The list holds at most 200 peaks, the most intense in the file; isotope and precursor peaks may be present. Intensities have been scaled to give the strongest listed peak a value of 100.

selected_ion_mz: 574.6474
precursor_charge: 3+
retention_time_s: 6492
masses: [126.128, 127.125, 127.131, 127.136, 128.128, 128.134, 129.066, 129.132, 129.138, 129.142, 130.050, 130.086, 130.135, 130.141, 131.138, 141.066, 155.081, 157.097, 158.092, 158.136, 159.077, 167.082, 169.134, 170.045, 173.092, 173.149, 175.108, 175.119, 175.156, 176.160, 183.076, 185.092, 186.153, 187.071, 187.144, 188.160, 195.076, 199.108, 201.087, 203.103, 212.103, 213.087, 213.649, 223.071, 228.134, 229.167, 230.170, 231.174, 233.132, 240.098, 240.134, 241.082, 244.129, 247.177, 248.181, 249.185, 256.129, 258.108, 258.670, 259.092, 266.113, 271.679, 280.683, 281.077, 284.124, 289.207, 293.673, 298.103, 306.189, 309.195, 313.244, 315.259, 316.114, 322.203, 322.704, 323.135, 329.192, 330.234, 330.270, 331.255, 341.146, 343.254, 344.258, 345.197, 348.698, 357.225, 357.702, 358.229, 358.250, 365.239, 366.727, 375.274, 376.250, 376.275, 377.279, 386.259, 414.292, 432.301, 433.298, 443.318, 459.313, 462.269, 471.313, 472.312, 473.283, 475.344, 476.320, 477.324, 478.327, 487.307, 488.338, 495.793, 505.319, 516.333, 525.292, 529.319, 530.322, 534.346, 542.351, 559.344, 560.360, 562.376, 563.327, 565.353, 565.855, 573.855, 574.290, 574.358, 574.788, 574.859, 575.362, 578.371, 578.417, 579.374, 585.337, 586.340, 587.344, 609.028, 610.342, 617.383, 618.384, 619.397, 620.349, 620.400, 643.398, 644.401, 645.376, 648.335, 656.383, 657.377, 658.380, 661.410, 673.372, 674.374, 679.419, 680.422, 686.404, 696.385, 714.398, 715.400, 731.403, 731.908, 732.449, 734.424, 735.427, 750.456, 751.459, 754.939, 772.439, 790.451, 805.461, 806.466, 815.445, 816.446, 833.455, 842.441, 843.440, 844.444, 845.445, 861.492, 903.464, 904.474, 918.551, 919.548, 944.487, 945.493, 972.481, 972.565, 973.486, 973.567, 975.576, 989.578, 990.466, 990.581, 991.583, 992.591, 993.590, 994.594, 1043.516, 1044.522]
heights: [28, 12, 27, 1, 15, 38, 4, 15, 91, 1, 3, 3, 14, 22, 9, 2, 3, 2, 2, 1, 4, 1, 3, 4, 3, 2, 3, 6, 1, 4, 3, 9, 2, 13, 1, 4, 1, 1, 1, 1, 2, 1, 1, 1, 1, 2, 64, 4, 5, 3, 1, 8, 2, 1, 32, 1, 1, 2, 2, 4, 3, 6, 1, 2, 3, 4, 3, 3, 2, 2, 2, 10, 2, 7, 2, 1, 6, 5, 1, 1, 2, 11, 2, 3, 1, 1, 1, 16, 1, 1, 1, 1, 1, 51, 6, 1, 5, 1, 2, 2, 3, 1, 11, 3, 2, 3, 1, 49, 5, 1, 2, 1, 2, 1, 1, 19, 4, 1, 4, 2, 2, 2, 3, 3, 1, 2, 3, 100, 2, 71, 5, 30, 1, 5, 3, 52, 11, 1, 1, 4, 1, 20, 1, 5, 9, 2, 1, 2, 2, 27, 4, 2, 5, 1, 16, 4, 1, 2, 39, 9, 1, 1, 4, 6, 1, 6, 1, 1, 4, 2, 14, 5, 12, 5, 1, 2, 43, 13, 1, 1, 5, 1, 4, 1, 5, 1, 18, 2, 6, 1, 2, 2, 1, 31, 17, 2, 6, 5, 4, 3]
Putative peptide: [+229.1629]-QLDAGEEATTTK[+229.1629] [very high]
Modified residues: a TMT 6/10/11-plex tag on the N-terminus and a TMT 6/10/11-plex tag on K12
Intensity explained: 60%
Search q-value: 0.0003
Organism: Homo sapiens
Explained peaks: 126.13 (reporter), 127.13 (reporter), 127.13 (reporter), 127.14 (reporter), 128.13 (reporter), 128.13 (reporter), 129.07 (internal-AG), 129.13 (reporter), 129.14 (reporter), 129.14 (reporter), 130.14 (reporter), 130.14 (reporter), 131.14 (reporter), 155.08 (internal-AT-H2O), 159.08 (internal-DA-CO), 173.09 (internal-AT), 175.11 (internal-TT-CO), 183.08 (internal-EA-H2O), 185.09 (internal-TT-H2O), 187.07 (internal-DA), 201.09 (internal-EA), 203.10 (internal-TT), 230.17 (whole tag), 231.17 (whole tag 13C), 240.10 (internal-AGE-H2O), 241.08 (internal-EE-H2O), 258.11 (internal-AGE), 259.09 (internal-EE), 280.68 (y3-H2O++), 298.10 (internal-GEE-H2O), 316.11 (internal-GEE), 330.23 (a1), 358.23 (b1), 366.73 (y5-H2O++), 376.28 (y1), 377.28 (y1 13C), 443.32 (a2), 459.31 (y2-H2O), 471.31 (b2), 472.31 (b2 13C), 477.32 (y2), 478.33 (y2 13C), 560.36 (y3-H2O), 578.37 (y3), 579.37 (y3 13C), 586.34 (b3), 587.34 (b3 13C), 657.38 (b4), 658.38 (b4 13C), 661.41 (y4-H2O), 679.42 (y4), 680.42 (y4 13C), 686.40 (a5), 696.39 (b5-H2O), 714.40 (b5), 715.40 (b5 13C), 732.45 (y5-H2O), 750.46 (y5), 751.46 (y5 13C), 815.45 (a6), 816.45 (a6 13C), 843.44 (b6), 844.44 (b6 13C), 845.45 (b6 13C2), 861.49 (y6-H2O), 944.49 (a7), 945.49 (a7 13C), 972.48 (b7), 973.49 (b7 13C), 1043.52 (b8), 1044.52 (b8 13C)
Probably mixed in: [+229.1629]-IADGSVK[+229.1629], 2+, precursor 574.36. Ions: 414.29 (b2), 475.34 (y2), 529.32 (b3), 562.38 (y3), 619.40 (y4), 673.37 (b5), 734.42 (y5), 772.44 (b6), 805.46 (y6)

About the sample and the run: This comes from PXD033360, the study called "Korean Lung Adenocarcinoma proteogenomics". Sample from Homo sapiens. Conditions of this sample: material: lung tissue; clinical group: never-smoker lung adenocarcinoma without EGFR or ALK alteration; extract: tryptic peptides, high-pH reversed-phase fraction, global proteome; fraction: 21. The protease used was trypsin. The peptide ions were fragmented by HCD; the mass spectrometer was Q Exactive.